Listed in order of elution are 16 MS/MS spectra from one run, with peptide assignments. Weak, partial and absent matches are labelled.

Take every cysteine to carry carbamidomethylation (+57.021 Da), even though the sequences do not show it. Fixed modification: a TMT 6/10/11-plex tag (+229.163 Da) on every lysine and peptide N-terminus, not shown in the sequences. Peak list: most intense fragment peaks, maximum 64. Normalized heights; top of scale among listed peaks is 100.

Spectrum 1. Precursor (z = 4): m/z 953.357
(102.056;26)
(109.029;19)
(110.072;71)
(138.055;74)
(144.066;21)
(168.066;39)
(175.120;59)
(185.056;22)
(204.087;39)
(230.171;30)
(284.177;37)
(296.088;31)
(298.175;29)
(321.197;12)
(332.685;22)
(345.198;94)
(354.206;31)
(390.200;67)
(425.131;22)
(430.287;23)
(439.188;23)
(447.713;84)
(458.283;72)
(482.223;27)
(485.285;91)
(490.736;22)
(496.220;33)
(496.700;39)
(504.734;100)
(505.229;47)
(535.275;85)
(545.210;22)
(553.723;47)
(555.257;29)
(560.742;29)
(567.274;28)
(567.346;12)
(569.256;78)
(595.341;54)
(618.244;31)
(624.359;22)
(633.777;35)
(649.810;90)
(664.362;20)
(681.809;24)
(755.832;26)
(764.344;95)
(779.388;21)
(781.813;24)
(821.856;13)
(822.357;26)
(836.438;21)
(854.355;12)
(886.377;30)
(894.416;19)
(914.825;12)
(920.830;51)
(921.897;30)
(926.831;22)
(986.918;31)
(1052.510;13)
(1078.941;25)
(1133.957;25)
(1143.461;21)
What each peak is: y(1) = 175.120, y(4) = 485.285, y(5) 2+ = 321.197, y(9) 2+ = 567.274, y(11) 2+ = 681.809, b(1) = 345.198, b(2) = 458.283, b(3) = 595.341, b(3) 2+ = 298.175, b(5) 2+ = 439.188, b(6) 2+ = 496.700, b(7) 2+ = 553.723, b(8) 2+ = 618.244, y(5)-NH3 = 624.359, y(9)-CH4SO 2+ = 535.275, y(11)-CH4SO 2+ = 649.810, b(4)-H3PO4 = 664.362, b(4)-H3PO4 2+ = 332.685, b(5)-H3PO4 = 779.388, b(5)-H3PO4 2+ = 390.200, b(6)-H3PO4 = 894.416, b(6)-H3PO4 2+ = 447.713, b(7)-H3PO4 2+ = 504.734, b(7)-NH3 2+ = 545.210, b(8)-H3PO4 2+ = 569.256, b(9)-H3PO4 2+ = 633.777, a(2) = 430.287, a(3) = 567.346, immonium E = 102.056, immonium H = 110.072, tag ion = 230.171
Candidate: DLHS[Phospho]DDNEEES[Phospho]DEAEDNDNDSEM[Oxidation]ERPVNR
Confidence: firm, 98%
Chemical formula: C138[13C]4H219N42[15N]O74P2S; Explained intensity: 59%; Protein's organism: Mus musculus

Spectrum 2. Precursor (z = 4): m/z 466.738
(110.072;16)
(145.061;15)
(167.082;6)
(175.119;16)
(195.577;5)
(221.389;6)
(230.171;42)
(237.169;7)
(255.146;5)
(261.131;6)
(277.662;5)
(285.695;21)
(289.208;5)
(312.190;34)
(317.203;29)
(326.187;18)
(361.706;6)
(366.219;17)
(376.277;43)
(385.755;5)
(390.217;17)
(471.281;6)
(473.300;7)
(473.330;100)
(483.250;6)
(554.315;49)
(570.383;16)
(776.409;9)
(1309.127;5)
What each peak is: y(1) = 376.277, y(2) = 473.330, y(2) 2+ = 237.169, y(3) = 570.383, y(3) 2+ = 285.695, b(1) = 317.203, b(3) = 471.281, b(4)-H3PO4 = 554.315, a(1) = 289.208, internal GS = 145.061, tag ion = 230.171
Candidate: SPGT[Phospho]PAGEGSGSPPK
Confidence: good, 90%
Chemical formula: C71[13C]8H129N18[15N]2O29P; Explained intensity: 64%; Protein's organism: Mus musculus

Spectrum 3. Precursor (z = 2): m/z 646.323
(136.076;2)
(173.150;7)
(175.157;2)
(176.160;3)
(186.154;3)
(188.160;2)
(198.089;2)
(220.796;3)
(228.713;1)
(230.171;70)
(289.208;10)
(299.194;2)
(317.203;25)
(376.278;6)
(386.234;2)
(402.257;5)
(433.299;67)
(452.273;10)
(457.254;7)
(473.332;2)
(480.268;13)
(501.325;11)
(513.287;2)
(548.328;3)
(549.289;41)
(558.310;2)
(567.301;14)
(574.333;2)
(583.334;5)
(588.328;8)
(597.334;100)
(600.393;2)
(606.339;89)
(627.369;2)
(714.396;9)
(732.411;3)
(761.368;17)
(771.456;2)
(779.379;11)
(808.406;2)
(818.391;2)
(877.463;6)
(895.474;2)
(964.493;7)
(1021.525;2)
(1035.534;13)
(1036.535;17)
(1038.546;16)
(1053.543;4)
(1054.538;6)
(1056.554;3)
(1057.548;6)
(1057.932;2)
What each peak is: y(1) = 376.278, y(2) = 433.299, y(3) = 548.328, b(1) = 317.203, b(2) = 480.268, y(4)-H2O = 627.369, y(5)-H3PO4 = 714.396, y(6)-H3PO4 = 877.463, b(3)-H3PO4 = 549.289, b(5)-H3PO4 = 761.368, b(6)-H3PO4 = 818.391, a(1) = 289.208, a(2) = 452.273, precursor-H3PO4 2+ = 597.334, immonium Y = 136.076, tag ion = 230.171
Candidate: SYS[Phospho]PDGK
Confidence: firm, 99%
Chemical formula: C48[13C]8H89N10[15N]2O20P; Explained intensity: 59%

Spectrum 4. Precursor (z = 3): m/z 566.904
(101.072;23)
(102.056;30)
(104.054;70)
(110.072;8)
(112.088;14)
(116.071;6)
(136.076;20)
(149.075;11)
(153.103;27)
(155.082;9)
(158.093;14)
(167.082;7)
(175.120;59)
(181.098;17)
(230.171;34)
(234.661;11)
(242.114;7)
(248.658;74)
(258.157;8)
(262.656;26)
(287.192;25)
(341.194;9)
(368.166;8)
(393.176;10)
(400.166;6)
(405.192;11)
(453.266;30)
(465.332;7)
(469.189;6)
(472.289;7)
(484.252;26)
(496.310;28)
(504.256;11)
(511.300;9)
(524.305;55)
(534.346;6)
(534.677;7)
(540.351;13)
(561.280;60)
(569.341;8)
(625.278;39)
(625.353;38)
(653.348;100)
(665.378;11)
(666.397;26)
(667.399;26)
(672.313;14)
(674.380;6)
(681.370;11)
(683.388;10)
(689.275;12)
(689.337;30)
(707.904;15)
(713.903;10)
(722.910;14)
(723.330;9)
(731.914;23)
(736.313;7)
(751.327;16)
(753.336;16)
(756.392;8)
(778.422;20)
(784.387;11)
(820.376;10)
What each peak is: y(1) = 175.120, y(3) = 469.189, y(5) = 689.275, b(1) = 287.192, b(5) = 751.327, y(1)-NH3 = 158.093, y(2)-CH4SO = 258.157, y(3)-CH4SO = 405.192, y(5)-CH4SO = 625.278, y(6)-CH4SO = 753.336, b(3)-H3PO4 = 453.266, b(4)-H3PO4 = 524.305, b(5)-H3PO4 = 653.348, b(6)-H3PO4 = 784.387, a(5) = 723.330, immonium Q = 101.072, immonium E = 102.056, immonium M = 104.054, immonium R-NH3 = 112.088, immonium Y = 136.076, tag ion = 230.171
Candidate: GPS[Phospho]AEMQGYM[Oxidation]M[Oxidation]R
Confidence: firm, 99%
Chemical formula: C63[13C]4H109N17[15N]O25PS3; Explained intensity: 46%; Protein's organism: Mus musculus

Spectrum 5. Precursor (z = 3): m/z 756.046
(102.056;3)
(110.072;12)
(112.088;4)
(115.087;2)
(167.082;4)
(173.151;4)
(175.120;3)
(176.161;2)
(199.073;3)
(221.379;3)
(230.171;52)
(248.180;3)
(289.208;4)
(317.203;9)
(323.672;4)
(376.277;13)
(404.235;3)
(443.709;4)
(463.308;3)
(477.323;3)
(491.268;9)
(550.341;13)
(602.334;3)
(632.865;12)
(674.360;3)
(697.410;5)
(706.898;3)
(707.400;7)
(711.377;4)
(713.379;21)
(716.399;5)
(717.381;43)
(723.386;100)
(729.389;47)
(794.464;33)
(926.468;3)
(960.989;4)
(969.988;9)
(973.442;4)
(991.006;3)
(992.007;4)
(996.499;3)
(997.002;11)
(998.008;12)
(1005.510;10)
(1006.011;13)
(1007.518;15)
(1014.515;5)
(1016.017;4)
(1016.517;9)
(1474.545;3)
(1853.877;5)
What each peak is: y(1) = 376.277, y(2) = 463.308, y(3) = 550.341, y(4) = 697.410, y(5) = 794.464, y(9) 2+ = 632.865, b(1) = 317.203, b(2) = 404.235, b(3) = 491.268, y(15)-H3PO4 2+ = 926.468, a(1) = 289.208, precursor-H3PO4 3+ = 723.386, immonium E = 102.056, immonium R-NH3 = 112.088, tag ion = 230.171
Candidate: SSSS[Phospho]SQESLNRPFSSK
Confidence: tentative, 55%
Competing matches: SSSSS[Phospho]QESLNRPFSSK (tentative, 40%)
The doubt is over which residue is modified.
Protein's organism: Mus musculus

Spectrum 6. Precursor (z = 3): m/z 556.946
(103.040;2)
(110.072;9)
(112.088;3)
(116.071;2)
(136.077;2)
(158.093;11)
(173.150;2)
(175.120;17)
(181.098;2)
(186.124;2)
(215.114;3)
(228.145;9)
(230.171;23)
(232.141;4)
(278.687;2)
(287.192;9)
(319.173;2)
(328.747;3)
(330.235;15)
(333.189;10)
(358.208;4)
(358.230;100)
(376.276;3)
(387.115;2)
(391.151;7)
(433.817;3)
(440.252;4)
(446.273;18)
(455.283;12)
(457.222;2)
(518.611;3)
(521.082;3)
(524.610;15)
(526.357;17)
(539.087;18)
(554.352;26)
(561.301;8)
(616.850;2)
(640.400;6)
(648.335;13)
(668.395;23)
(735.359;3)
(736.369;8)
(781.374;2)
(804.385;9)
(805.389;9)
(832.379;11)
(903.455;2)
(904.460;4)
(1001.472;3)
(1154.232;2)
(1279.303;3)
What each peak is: y(1) = 175.120, y(2) = 232.141, y(3) = 333.189, y(4) = 446.273, y(5) = 561.301, y(6) = 648.335, y(7) = 735.359, b(1) = 287.192, b(2) = 358.230, b(3) = 455.283, b(4) = 554.352, b(5) = 668.395, y(1)-NH3 = 158.093, y(2)-NH3 = 215.114, y(8)-H3PO4 = 804.385, y(9)-H3PO4 = 903.455, a(2) = 330.235, a(4) = 526.357, a(5) = 640.400, immonium R-NH3 = 112.088, tag ion = 230.171
Candidate: GAPVNVS[Phospho]SSDLTGR
Confidence: good, 85%
Competing matches: GAPVNVSS[Phospho]SDLTGR (speculative, 15%)
The doubt is over which residue is modified.
Chemical formula: C63[13C]4H115N19[15N]O27P; Explained intensity: 70%; Protein's organism: Mus musculus

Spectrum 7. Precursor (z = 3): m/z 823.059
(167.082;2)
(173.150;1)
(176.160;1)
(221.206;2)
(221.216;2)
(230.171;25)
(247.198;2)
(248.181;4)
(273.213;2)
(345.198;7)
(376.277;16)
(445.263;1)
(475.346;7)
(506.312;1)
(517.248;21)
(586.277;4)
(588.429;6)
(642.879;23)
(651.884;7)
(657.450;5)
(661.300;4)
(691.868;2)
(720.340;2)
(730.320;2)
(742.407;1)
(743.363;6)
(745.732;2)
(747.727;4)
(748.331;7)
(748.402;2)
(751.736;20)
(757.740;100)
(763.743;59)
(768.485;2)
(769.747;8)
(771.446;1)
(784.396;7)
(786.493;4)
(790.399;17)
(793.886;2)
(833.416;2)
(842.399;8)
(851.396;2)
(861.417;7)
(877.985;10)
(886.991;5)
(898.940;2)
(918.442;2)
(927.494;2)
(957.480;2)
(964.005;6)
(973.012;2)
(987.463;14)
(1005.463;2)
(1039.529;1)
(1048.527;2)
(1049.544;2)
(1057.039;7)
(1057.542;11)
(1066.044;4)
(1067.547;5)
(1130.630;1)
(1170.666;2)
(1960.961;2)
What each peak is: y(1) = 376.277, y(2) = 475.346, y(3) = 588.429, y(10) 2+ = 691.868, b(1) = 345.198, b(3) = 517.248, b(5) = 661.300, b(6) = 748.331, b(7) = 861.417, b(8) = 918.442, y(4)-H3PO4 = 657.450, y(5)-H3PO4 = 786.493, y(10)-H3PO4 2+ = 642.879, b(6)-H2O = 730.320, b(9)-H3PO4 = 987.463, b(14)-H3PO4 2+ = 743.363, a(6) = 720.340, a(7) = 833.416, precursor-H3PO4 3+ = 790.399, tag ion = 230.171
Candidate: DGDSGSLGS[Phospho]PSASRES[Phospho]LVK
Confidence: good, 95%
Chemical formula: C90[13C]8H167N25[15N]2O42P2; Explained intensity: 36%; Protein's organism: Mus musculus

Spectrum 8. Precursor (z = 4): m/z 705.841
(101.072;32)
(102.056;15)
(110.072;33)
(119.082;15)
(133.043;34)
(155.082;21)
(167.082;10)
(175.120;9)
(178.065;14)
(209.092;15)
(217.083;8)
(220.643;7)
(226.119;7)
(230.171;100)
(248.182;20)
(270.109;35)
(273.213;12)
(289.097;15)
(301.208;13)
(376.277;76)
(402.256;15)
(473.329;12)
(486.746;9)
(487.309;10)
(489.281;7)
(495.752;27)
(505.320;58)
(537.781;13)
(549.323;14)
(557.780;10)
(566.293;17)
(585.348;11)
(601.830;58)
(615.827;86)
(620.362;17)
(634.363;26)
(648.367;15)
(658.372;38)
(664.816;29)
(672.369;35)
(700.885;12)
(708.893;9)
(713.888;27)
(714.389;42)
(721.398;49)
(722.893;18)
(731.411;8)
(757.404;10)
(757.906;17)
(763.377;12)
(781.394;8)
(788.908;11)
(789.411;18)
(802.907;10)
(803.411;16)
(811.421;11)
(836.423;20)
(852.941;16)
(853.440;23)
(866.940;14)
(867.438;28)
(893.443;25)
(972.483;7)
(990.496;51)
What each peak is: y(1) = 376.277, y(2) = 505.320, y(3) = 634.363, y(4) = 721.398, y(5) = 836.423, y(6) = 893.443, y(7) = 990.496, y(7) 2+ = 495.752, b(1) = 301.208, b(2) = 402.256, b(3) = 549.323, b(4) = 620.362, b(11) 2+ = 664.816, y(2)-H2O = 487.309, y(7)-H2O = 972.483, y(7)-H2O 2+ = 486.746, b(9)-H3PO4 2+ = 537.781, b(10)-H3PO4 2+ = 566.293, b(11)-H3PO4 2+ = 615.827, b(12)-H3PO4 2+ = 672.369, b(13)-H3PO4 2+ = 722.893, b(14)-H3PO4 2+ = 802.907, b(15)-H3PO4 2+ = 866.940, a(1) = 273.213, internal PG = 155.082, internal SE = 217.083, internal QP = 226.119, internal PGD = 270.109, internal CQ = 289.097, immonium Q = 101.072, immonium E = 102.056, immonium C(cam) = 133.043, tag ion = 230.171, b(14)-H3PO4 2+ 13C = 803.411, b(15)-H3PO4 2+ 13C = 867.438
Candidate: ATFAGGS[Phospho]RDGVITCQPGDSEEK
Confidence: firm, 99%
Chemical formula: C109[13C]8H189N30[15N]2O44PS; Explained intensity: 66%; Protein's organism: Mus musculus

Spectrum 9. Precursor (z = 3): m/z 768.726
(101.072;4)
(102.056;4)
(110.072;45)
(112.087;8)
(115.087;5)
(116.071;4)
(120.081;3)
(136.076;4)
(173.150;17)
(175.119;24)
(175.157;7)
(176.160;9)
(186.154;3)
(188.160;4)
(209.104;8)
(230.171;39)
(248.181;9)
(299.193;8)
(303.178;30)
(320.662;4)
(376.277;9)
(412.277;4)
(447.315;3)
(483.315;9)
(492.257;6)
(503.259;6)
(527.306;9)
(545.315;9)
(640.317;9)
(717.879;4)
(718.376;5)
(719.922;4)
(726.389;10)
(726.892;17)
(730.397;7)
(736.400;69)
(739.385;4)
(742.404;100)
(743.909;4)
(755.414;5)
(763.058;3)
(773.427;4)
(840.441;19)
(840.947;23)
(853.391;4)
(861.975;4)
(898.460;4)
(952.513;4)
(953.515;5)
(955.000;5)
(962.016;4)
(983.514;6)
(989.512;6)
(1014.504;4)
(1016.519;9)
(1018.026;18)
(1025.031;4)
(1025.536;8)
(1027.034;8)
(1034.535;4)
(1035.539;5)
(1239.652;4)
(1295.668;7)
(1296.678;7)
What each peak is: y(1) = 175.119, y(2) = 303.178, y(4) = 503.259, y(5) = 640.317, y(5) 2+ = 320.662, y(6) = 739.385, y(7) = 840.441, y(8) = 953.515, y(12) = 1295.668, y(13) 2+ = 726.389, b(5) = 853.391, y(13)-NH3 2+ = 717.879, b(2)-H3PO4 = 412.277, b(3)-H3PO4 = 527.306, b(5)-H3PO4 = 755.414, b(16)-H3PO4 2+ = 952.513, immonium Q = 101.072, immonium E = 102.056, immonium H = 110.072, immonium R-NH3 = 112.087, tag ion = 230.171, y(13)-NH3 2+ 13C = 718.376, y(13) 2+ 13C = 726.892, y(12) 13C = 1296.678
Candidate: S[Phospho]LDLDRGPSTLTVHAEQR
Confidence: firm, 99%
Chemical formula: C91[13C]4H160N28[15N]O35P; Explained intensity: 39%; Protein's organism: Mus musculus

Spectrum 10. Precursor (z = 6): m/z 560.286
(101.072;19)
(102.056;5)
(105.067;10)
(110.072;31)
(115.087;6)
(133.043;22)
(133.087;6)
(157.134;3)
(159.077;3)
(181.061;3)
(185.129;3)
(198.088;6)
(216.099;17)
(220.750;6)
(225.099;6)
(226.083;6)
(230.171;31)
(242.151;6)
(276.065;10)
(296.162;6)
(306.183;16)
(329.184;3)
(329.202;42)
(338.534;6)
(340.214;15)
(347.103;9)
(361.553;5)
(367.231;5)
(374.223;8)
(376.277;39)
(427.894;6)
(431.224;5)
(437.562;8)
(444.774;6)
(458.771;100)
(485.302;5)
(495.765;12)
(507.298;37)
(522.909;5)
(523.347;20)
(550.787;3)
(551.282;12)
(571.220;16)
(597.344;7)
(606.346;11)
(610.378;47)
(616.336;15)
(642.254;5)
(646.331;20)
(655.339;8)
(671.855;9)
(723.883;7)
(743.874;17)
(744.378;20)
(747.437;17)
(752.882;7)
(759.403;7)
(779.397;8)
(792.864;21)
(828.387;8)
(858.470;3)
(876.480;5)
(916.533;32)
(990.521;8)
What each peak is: y(1) = 376.277, y(2) = 523.347, y(3) = 610.378, y(4) = 747.437, y(4) 2+ = 374.223, y(5) = 876.480, y(6) = 990.521, y(6) 2+ = 495.765, y(8) 2+ = 616.336, y(10) 2+ = 723.883, y(11) 2+ = 759.403, b(1) = 367.231, b(4) 2+ = 340.214, b(10) 2+ = 655.339, b(12) 2+ = 792.864, b(13) 2+ = 828.387, y(5)-H2O = 858.470, y(7)-H2O 2+ = 550.787, y(7)-NH3 2+ = 551.282, y(9)-NH3 2+ = 671.855, b(7)-H3PO4 = 916.533, b(7)-H3PO4 2+ = 458.771, b(8)-H3PO4 2+ = 507.298, b(10)-H3PO4 2+ = 606.346, b(10)-H2O 2+ = 646.331, b(12)-H3PO4 2+ = 743.874, b(13)-H3PO4 2+ = 779.397, internal AL-CO = 157.134, internal AS = 159.077, internal AL = 185.129, internal SQ-H2O = 198.088, internal SQ = 216.099, internal HS = 225.099, internal QL = 242.151, internal CD = 276.065, internal PPT = 296.162, internal SQL = 329.184, internal CDA = 347.103, internal PPTCD = 571.220, internal PPTCDA = 642.254, immonium Q = 101.072, immonium E = 102.056, immonium H = 110.072, immonium C(cam) = 133.043, tag ion = 230.171, b(12)-H3PO4 2+ 13C = 744.378
Candidate: HGVRPGT[Phospho]PPTCDALAASQLQNEHSFK
Confidence: firm, 99%
Chemical formula: C136[13C]8H229N40[15N]2O46PS; Explained intensity: 82%; Protein's organism: Mus musculus

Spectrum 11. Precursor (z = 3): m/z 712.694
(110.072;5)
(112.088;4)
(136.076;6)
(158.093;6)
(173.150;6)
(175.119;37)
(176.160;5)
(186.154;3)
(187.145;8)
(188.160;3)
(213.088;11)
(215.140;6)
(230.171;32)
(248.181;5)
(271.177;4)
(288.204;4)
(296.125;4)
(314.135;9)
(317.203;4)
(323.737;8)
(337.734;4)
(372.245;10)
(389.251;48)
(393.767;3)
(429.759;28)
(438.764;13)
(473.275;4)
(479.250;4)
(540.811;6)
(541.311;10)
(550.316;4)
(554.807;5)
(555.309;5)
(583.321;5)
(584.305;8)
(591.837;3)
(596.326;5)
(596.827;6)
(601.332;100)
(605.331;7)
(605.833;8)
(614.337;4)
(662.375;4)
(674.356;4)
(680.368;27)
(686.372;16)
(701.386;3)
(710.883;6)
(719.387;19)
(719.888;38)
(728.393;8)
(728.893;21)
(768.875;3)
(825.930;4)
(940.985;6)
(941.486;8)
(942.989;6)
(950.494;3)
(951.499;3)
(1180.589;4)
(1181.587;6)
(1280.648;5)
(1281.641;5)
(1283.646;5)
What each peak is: y(1) = 175.119, y(2) = 288.204, y(3) = 389.251, y(5) = 601.332, y(10) = 1180.589, b(1) = 317.203, b(2) 2+ = 337.734, y(1)-NH3 = 158.093, y(2)-NH3 = 271.177, y(5)-H2O = 583.321, y(5)-NH3 = 584.305, b(3)-H3PO4 2+ = 372.245, b(4)-H3PO4 2+ = 429.759, b(5)-H3PO4 2+ = 473.275, b(6)-H3PO4 2+ = 554.807, b(7)-H3PO4 2+ = 605.331, b(9)-H3PO4 2+ = 719.387, internal TL-CO = 187.145, internal DP = 213.088, internal TL = 215.140, internal PDT-H2O = 296.125, internal PDT = 314.135, immonium R-NH3 = 112.088, immonium Y = 136.076, tag ion = 230.171, b(6)-H3PO4 2+ 13C = 555.309, b(7)-H3PO4 2+ 13C = 605.833, y(10) 13C = 1181.587
Candidate: SKS[Phospho]DSYTLDPDTLR
Confidence: good, 95%
Chemical formula: C83[13C]8H149N20[15N]2O34P; Explained intensity: 60%; Protein's organism: Mus musculus

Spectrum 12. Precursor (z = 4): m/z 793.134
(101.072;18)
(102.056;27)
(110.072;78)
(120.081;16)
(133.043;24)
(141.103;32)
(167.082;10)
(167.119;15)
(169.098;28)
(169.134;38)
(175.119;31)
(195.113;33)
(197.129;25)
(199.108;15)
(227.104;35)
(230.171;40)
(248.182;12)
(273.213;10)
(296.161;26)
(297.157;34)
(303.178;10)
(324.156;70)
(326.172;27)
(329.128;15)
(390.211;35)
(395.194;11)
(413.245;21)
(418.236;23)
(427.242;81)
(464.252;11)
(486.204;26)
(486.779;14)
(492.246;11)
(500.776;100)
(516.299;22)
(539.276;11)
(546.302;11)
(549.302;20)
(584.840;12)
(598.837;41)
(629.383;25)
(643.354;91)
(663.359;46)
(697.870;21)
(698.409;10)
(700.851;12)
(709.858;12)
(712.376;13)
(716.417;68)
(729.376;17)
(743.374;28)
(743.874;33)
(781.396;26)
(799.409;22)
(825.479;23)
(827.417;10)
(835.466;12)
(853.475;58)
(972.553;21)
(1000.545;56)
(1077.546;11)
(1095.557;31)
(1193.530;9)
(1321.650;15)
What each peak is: y(1) = 175.119, y(2) = 303.178, y(3) = 390.211, y(5) = 546.302, y(6) = 643.354, y(11) = 1193.530, b(3) = 516.299, b(4) = 629.383, b(5) = 716.417, b(6) = 853.475, b(6) 2+ = 427.242, b(7) = 1000.545, b(7) 2+ = 500.776, b(8) 2+ = 549.302, b(9) 2+ = 598.837, b(10) 2+ = 663.359, b(11) 2+ = 743.374, b(13) 2+ = 827.417, y(7)-H3PO4 = 712.376, y(8)-H3PO4 = 799.409, y(11)-H3PO4 = 1095.557, y(13)-H3PO4 = 1321.650, y(14)-H3PO4 2+ = 709.858, b(5)-H2O = 698.409, b(6)-H2O = 835.466, b(6)-H2O 2+ = 418.236, a(1) = 273.213, a(6) = 825.479, a(7) = 972.553, internal PA-CO = 141.103, internal PP-CO = 167.119, internal PA = 169.098, internal PV-CO = 169.134, internal PP = 195.113, internal PV = 197.129, internal PE-CO = 199.108, internal PE = 227.104, internal PAQ = 297.157, internal PPE = 324.156, internal PVE = 326.172, internal CPA = 329.128, internal APPE = 395.194, internal PVEC = 486.204, internal PAPPE = 492.246, immonium Q = 101.072, immonium E = 102.056, immonium H = 110.072, immonium F = 120.081, immonium C(cam) = 133.043, tag ion = 230.171, b(11) 2+ 13C = 743.874
Candidate: ANTLSHFPVECPAPPEPAQSS[Phospho]PGVSQR
Confidence: good, 95%
Chemical formula: C131[13C]4H211N37[15N]O46PS; Explained intensity: 89%; Protein's organism: Mus musculus

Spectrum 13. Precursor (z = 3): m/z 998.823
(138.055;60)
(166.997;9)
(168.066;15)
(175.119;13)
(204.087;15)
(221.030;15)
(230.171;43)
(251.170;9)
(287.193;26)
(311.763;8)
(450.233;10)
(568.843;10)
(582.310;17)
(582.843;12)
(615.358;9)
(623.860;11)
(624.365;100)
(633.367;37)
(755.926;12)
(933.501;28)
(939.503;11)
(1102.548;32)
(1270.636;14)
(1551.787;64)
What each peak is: y(1) = 175.119, y(9) = 1102.548, y(11) = 1270.636, b(1) = 287.193, b(4)-H3PO4 = 582.310, b(7)-H3PO4 2+ = 582.843, b(8)-H3PO4 2+ = 633.367, internal PAPPS = 450.233, tag ion = 230.171
Candidate: GPES[Phospho]PQKTPPS[Phospho]PAPPSFEEQLR
Confidence: tentative, 50%
Competing matches: GPES[Phospho]PQKT[Phospho]PPSPAPPSFEEQLR (speculative, 35%)
The doubt is over which residue is modified.
Protein's organism: Mus musculus

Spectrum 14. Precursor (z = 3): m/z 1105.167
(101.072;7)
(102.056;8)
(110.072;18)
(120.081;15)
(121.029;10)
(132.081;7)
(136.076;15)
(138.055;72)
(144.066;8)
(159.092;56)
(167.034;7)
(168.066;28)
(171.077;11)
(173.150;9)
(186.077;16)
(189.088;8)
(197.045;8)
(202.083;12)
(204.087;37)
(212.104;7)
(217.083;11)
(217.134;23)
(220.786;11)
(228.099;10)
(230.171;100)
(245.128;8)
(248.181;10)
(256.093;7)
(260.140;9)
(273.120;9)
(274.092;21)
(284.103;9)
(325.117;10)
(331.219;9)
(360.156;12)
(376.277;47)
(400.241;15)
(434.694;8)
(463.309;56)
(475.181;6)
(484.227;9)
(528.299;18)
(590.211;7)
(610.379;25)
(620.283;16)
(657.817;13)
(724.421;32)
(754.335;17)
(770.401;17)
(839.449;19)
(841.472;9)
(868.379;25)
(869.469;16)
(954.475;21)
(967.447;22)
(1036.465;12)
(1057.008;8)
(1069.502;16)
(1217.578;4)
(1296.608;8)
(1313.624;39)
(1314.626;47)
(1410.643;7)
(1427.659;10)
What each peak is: y(1) = 376.277, y(2) = 463.309, y(3) = 610.379, y(4) = 724.421, y(5) = 839.449, y(6) = 954.475, y(7) = 1069.502, y(9) = 1313.624, y(10) = 1427.659, b(1) = 331.219, b(4) = 754.335, b(5) = 868.379, b(6) = 967.447, y(9)-NH3 = 1296.608, y(10)-NH3 = 1410.643, b(2)-H3PO4 = 400.241, b(3)-H3PO4 = 528.299, b(5)-H3PO4 = 770.401, b(6)-H3PO4 = 869.469, b(7)-H2O = 1036.465, internal ST-H2O = 171.077, internal ST = 189.088, internal SN = 202.083, internal NP = 212.104, internal SE = 217.083, internal PF-CO = 217.134, internal PF = 245.128, internal SNA = 273.120, internal PFD = 360.156, internal PFDD = 475.181, internal PFDDD = 590.211, immonium Q = 101.072, immonium E = 102.056, immonium F = 120.081, immonium W = 159.092, tag ion = 230.171, y(9) 13C = 1314.626
Candidate: TS[Phospho]QQNVSNASEGSTWNPFDDDNFSK
Confidence: good, 95%
Chemical formula: C132[13C]8H208N35[15N]2O54P; Explained intensity: 67%; Protein's organism: Mus musculus

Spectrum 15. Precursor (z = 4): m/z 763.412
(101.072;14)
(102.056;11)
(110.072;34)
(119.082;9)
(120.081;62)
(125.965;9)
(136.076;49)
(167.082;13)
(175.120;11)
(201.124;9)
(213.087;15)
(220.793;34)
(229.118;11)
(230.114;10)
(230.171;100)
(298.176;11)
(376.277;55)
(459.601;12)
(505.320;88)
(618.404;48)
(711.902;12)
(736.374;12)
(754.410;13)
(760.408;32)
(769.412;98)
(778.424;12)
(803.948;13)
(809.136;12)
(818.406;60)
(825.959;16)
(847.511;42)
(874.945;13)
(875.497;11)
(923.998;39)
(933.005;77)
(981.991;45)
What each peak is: y(1) = 376.277, y(2) = 505.320, y(3) = 618.404, y(5) = 847.511, b(13) 2+ = 818.406, b(14) 2+ = 874.945, b(16) 2+ = 981.991, b(12)-H3PO4 2+ = 711.902, b(13)-H3PO4 2+ = 769.412, b(14)-H3PO4 2+ = 825.959, b(15)-H3PO4 2+ = 875.497, b(16)-H3PO4 2+ = 933.005, internal SL = 201.124, internal LD = 229.118, internal QT = 230.114, immonium Q = 101.072, immonium E = 102.056, tag ion = 230.171
Candidate: AQALRGPETS[Phospho]SLDLVDIQTQLEK
Confidence: tentative, 40%
Competing matches: AQALRGPETSS[Phospho]LDLVDIQTQLEK (speculative, 30%); AQALRGPET[Phospho]SSLDLVDIQTQLEK (speculative, 20%)
The doubt is over which residue is modified.
Protein's organism: Mus musculus

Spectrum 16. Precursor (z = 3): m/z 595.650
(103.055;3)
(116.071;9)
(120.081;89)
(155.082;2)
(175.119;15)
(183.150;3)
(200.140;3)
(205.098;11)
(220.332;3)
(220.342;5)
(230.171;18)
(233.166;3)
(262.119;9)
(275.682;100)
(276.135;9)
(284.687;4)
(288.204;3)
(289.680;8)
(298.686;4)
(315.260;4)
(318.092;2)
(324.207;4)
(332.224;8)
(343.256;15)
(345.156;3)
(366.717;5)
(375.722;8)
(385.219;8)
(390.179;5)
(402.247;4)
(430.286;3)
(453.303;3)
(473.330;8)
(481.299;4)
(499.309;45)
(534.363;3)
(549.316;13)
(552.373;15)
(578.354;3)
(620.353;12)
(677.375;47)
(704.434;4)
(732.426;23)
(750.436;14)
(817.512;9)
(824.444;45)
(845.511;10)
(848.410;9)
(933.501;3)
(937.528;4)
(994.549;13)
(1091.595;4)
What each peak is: y(1) = 175.119, y(2) = 288.204, y(3) = 402.247, y(4) = 549.316, y(5) = 620.353, y(6) = 677.375, y(7) = 824.444, y(8) = 937.528, y(9) = 994.549, y(10) = 1091.595, b(1) = 343.256, b(2) = 430.286, b(6) = 848.410, y(3)-NH3 = 385.219, b(3)-H3PO4 = 499.309, b(6)-H3PO4 = 750.436, a(1) = 315.260, internal PG = 155.082, internal FG = 205.098, internal FN = 262.119, internal FGA = 276.135, internal GAFN = 390.179, immonium F = 120.081, tag ion = 230.171
Candidate: LSS[Phospho]PPGLFGAFNIR
Confidence: firm, 98%
Chemical formula: C77[13C]4H127N19[15N]O23P; Explained intensity: 61%; Protein's organism: Mus musculus

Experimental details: The sample comes from Mus musculus. Urea lysis, trypsin digestion, TMT 6/10-plex labelling, pTyr IP plus IMAC, pSer/pThr motif IP, high-pH fractionation, Fe-NTA; nanoLC-MS/MS on Q Exactive Plus/HF-X Orbitrap, HCD. Experimental condition: method: TMT labelled, phosphopeptide enrichment, LC-MS/MS. Cleaved with trypsin. MS2 fragmentation method: HCD.